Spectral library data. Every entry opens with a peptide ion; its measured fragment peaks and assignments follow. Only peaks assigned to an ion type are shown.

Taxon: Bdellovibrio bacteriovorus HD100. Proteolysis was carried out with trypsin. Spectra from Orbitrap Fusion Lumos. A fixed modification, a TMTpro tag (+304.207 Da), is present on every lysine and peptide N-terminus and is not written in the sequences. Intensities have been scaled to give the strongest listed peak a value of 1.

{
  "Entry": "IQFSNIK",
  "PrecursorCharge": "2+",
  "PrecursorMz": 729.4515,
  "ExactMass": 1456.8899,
  "x": [305.214, 390.303, 418.298, 451.320, 546.357, 564.404, 665.432, 678.448, 693.426, 720.440, 720.943, 762.454, 765.478, 780.459, 876.496, 894.499, 912.546, 979.593, 1007.580, 1022.596, 1023.579, 1040.605],
  "intensity": [0.36, 0.44, 0.90, 1.00, 0.63, 0.27, 0.12, 0.23, 0.43, 0.06, 0.11, 0.07, 0.51, 0.22, 0.06, 0.52, 0.33, 0.09, 0.43, 0.09, 0.21, 0.40],
  "assignment": ["intact tag", "a_1", "b_1", "y_1", "b_2", "y_2", "a_3", "y_3", "b_3", "precursor-H2O++", "precursor-NH3++", "b_4-H2O", "y_4", "b_4", "b_5-H2O", "b_5", "y_5", "a_6", "b_6", "y_6-H2O", "y_6-NH3", "y_6"]
}
Assignment confidence: near certain, 99%

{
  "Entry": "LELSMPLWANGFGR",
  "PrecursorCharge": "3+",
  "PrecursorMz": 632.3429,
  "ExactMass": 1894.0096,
  "x": [159.091, 183.149, 211.144, 305.214, 390.304, 418.299, 436.229, 519.345, 547.341, 550.273, 621.309, 660.425, 729.445, 747.456, 807.388, 860.486, 878.497, 920.471, 1017.525],
  "intensity": [0.06, 0.04, 0.03, 0.16, 0.47, 1.00, 0.03, 0.03, 0.11, 0.06, 0.12, 0.08, 0.14, 0.17, 0.16, 0.04, 0.07, 0.04, 0.11],
  "assignment": ["immonium W", "internal-PL-CO", "internal-PL", "intact tag", "a_1", "b_1", "y_4", "a_2", "b_2", "y_5", "y_6", "b_3", "b_4-H2O", "b_4", "y_7", "b_5-H2O", "b_5", "y_8", "y_9"]
}
Assignment confidence: near certain, 99%

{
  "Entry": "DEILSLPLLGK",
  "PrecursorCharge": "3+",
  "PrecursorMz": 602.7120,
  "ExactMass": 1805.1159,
  "x": [183.112, 183.149, 201.122, 211.143, 305.214, 324.228, 416.284, 420.240, 451.319, 507.336, 508.340, 521.288, 549.282, 620.421, 621.424, 634.372, 662.367, 734.507, 747.455, 775.451, 831.560, 834.487, 844.470, 862.481, 947.573, 957.552, 975.564],
  "intensity": [0.06, 0.27, 0.02, 0.23, 0.05, 0.05, 0.12, 0.09, 0.20, 0.07, 1.00, 0.03, 0.39, 0.03, 0.58, 0.07, 0.60, 0.13, 0.03, 0.24, 0.34, 0.03, 0.71, 0.45, 0.05, 0.21, 0.19],
  "assignment": ["internal-LS-H2O", "internal-LP-CO", "internal-LS", "internal-LP", "intact tag", "internal-LPL", "y_5++", "b_1", "y_1", "y_7-H2O++", "y_2", "a_2", "b_2", "y_9-H2O++", "y_3", "a_3", "b_3", "y_4", "a_4", "b_4", "y_5", "a_5", "b_5-H2O", "b_5", "a_6", "b_6-H2O", "b_6"]
}
Assignment confidence: near certain, 99%

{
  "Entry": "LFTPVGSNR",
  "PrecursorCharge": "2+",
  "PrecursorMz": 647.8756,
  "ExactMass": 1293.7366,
  "x": [272.135, 289.163, 305.214, 390.302, 416.187, 418.298, 433.216, 565.365, 612.312, 629.333, 638.866, 666.414, 730.386, 862.536, 877.452, 919.560],
  "intensity": [0.18, 0.14, 0.92, 0.34, 0.23, 1.00, 0.16, 0.48, 0.62, 0.76, 0.39, 0.89, 0.27, 0.28, 0.92, 0.14],
  "assignment": ["y_2-NH3", "y_2", "intact tag", "a_1", "y_4-NH3", "b_1", "y_4", "b_2", "y_6-NH3", "y_6", "precursor-H2O++", "b_3", "y_7", "b_5", "y_8", "b_6"]
}
Assignment confidence: near certain, 99%

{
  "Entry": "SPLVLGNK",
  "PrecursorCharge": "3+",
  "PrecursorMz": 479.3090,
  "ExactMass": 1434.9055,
  "x": [305.213, 364.250, 392.245, 451.319, 461.302, 471.288, 489.298, 548.335, 565.361, 574.386, 602.381, 605.356, 622.382, 673.455, 701.449, 718.440, 735.466, 814.535, 834.533],
  "intensity": [0.13, 0.02, 0.40, 0.47, 0.04, 0.02, 0.02, 0.05, 0.19, 0.18, 1.00, 0.09, 0.56, 0.12, 0.55, 0.02, 0.12, 0.02, 0.01],
  "assignment": ["intact tag", "a_1", "b_1", "y_1", "a_2", "b_2-H2O", "b_2", "y_2-NH3", "y_2", "a_3", "b_3", "y_3-NH3", "y_3", "a_4", "b_4", "y_4-NH3", "y_4", "b_5", "y_5"]
}
Assignment confidence: near certain, 99%